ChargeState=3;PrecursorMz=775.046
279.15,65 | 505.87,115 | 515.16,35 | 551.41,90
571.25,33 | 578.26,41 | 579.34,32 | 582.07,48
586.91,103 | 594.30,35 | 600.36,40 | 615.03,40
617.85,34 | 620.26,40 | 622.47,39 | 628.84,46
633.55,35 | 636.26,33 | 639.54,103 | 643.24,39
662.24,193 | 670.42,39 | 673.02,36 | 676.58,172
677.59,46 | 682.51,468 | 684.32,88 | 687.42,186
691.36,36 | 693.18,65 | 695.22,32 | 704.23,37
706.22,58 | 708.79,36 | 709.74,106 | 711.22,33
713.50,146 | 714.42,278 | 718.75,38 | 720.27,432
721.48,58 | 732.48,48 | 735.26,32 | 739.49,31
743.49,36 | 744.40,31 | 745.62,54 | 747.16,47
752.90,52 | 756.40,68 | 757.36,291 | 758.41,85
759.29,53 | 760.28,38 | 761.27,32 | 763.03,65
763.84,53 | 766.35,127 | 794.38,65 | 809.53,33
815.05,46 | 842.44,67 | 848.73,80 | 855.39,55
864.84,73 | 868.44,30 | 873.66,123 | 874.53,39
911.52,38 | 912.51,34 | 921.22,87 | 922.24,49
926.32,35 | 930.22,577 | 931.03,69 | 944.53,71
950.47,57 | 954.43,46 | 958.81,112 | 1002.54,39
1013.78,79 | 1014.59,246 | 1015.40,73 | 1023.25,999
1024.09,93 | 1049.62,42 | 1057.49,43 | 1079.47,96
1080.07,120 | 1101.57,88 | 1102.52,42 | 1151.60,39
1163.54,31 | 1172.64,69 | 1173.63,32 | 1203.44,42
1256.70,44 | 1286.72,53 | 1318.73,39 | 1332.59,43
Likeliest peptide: [+229.1629]-QELIEC[+57.0215]VANSDEQLGELF (0.90)
Elemental formula: C97[13C]4H160N23[15N]O36S
Calculated mass: 2322.1252 Da
Intensity explained: 35%
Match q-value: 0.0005
Protein: Elongation factor G, mitochondrial (Gfm1, Q07803)
Position in protein: 252-269
Neutral mass: 2322.116 Da
Order not shown by the fragments: Q1-L3, D11-Q13
Peak identities: y2 = 279.15 | y5 = 578.26 | y8 = 950.47 | y10 = 1151.60 | b3 = 600.36 | b4 = 713.50 | b5 = 842.44 | b6 = 1002.54 | b7 = 1101.57 | b7++ = 551.41 | b8 = 1172.64 | b8++ = 586.91 | b9 = 1286.72 | b10++ = 687.42 | b13++ = 873.66 | b14++ = 930.22 | b15++ = 958.81 | b16++ = 1023.25 | b17++ = 1079.47 | b14-H2O++ = 921.22 | b7 isotope = 1102.52 | b8 isotope = 1173.63

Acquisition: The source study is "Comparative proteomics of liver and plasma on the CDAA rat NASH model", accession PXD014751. The sample analysed here came from Rattus norvegicus. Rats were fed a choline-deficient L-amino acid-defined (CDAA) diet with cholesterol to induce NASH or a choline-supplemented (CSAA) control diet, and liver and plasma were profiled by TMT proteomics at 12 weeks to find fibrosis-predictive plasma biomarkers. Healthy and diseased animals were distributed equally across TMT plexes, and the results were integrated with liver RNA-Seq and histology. Experimental condition: strain: Han Wistar (RjHan:WI); time: 12 weeks on diet; diet: CDAA and CSAA animals mixed in one TMT plex. The proteins were cleaved with trypsin. Spectra from Orbitrap Fusion Lumos, fragmentation method CID. Fragment tolerance: 0.5 m/z.